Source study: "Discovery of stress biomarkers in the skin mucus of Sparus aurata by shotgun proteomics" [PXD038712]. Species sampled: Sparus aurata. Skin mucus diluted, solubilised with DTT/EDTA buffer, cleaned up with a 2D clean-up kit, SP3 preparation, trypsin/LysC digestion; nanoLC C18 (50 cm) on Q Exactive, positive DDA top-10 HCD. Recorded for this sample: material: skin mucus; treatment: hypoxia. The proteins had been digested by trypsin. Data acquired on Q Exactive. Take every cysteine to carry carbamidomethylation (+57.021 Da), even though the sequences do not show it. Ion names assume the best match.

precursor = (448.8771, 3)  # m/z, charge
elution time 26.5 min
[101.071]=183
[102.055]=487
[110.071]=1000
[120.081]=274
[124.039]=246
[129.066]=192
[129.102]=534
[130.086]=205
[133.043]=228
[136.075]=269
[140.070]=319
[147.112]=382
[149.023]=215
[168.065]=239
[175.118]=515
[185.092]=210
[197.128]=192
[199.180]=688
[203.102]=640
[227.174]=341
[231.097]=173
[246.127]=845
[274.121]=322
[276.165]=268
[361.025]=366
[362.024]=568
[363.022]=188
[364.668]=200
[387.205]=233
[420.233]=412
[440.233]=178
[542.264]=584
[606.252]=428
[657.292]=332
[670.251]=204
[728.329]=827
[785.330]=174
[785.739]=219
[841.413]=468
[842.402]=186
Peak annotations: 102.06 is immonium E; 110.07 is immonium H; 133.04 is immonium C(cam); 175.12 is y1; 203.10 is a2; 231.10 is b2; 276.17 is y2; 364.67 is y6²⁺; 387.21 is int(CLL); 542.26 is y4; 657.29 is y5; 728.33 is y6; 841.41 is y7
Call: TECLLADEHTR
Conf.: 99%
Modified residues: only the fixed ones
Mass error: -3.3 ppm
Cleavages seen: 7 of 10
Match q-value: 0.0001
Protein: Ribosome binding protein 1a (RRBP1, A0A671YV38)
Organism: Sparus aurata
Measured neutral mass: 1343.609 Da
Order not fixed by the main ion series: T1-E2, C3-L4, E8-H9